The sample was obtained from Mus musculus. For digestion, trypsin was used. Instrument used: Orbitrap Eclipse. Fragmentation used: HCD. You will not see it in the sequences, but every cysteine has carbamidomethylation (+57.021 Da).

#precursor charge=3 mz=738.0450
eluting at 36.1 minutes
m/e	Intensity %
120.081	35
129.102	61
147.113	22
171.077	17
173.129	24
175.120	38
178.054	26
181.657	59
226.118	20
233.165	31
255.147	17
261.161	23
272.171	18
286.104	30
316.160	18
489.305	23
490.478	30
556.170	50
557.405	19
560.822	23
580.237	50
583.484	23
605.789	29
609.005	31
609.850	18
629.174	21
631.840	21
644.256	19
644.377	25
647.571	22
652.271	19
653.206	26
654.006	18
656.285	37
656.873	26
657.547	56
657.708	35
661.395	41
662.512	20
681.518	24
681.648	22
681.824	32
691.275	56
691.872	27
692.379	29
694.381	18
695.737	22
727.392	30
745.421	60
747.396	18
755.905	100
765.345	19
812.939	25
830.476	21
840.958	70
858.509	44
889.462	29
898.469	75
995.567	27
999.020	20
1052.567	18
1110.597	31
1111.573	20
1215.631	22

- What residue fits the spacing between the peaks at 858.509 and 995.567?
  A residue mass of 137.059, that of histidine (H), matches the observed gap of 137.058.

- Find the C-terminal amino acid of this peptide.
  Arginine (R)

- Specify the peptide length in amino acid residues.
  Residue count: 22.

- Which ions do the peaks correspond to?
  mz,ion
175.120,y(1)
272.171,y(2)
644.377,y(6)
745.421,y(7)
858.509,y(8)
995.567,y(9)
1110.597,y(10)
691.872,y(13)++
727.392,y(14)++
755.905,y(15)++
840.958,y(17)++
898.469,y(18)++
255.147,y(2)-NH3
747.396,y(15)-NH3++
889.462,y(18)-H2O++
286.104,b(3)-H2O
692.379,y(13)++ M+1

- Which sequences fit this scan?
  ESSLDGLGASGKDHLTSATLPR (0.99)

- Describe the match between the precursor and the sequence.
  The m/z calculates to 738.0450, so the error is 0.0 ppm.

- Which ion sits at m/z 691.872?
  The signal at m/z 691.872 is annotated y(13)++: the last 13 residues (SGKDHLTSATLPR), charge 2+.